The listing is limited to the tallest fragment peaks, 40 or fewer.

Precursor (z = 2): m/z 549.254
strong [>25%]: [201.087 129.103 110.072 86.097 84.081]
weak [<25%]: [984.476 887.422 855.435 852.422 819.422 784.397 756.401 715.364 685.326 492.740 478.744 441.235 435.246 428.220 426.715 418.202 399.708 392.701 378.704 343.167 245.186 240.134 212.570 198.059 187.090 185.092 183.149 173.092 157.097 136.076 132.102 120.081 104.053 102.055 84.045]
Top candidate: M(ox)MSEDRISL
Certainty: 0.70
Competing matches: MM(ox)SEDRISL, 0.20
Localization is not certain.
Protein match: Glutamine--fructose-6-phosphate aminotransferase [isomerizing] 2 (GFPT2, O94808)
Position in protein: 492-500
Peak annotations, assuming the first: 132.10 (y1) | 819.42 (y7) | 715.36 (y6-NH3) | 84.05 (immonium E-H2O) | 86.10 (immonium L/I) | 102.06 (immonium E) | 104.05 (immonium M)

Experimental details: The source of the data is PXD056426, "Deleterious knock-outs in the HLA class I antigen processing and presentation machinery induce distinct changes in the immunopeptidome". Source species: Homo sapiens. Experimental condition: strain: HAP1; material: cultured cells; extract: HLA class I immunopeptides (W6/32 immunoprecipitation). Protease digestion: not performed. Peptides were fragmented with HCD and the spectra were recorded on Q Exactive HF.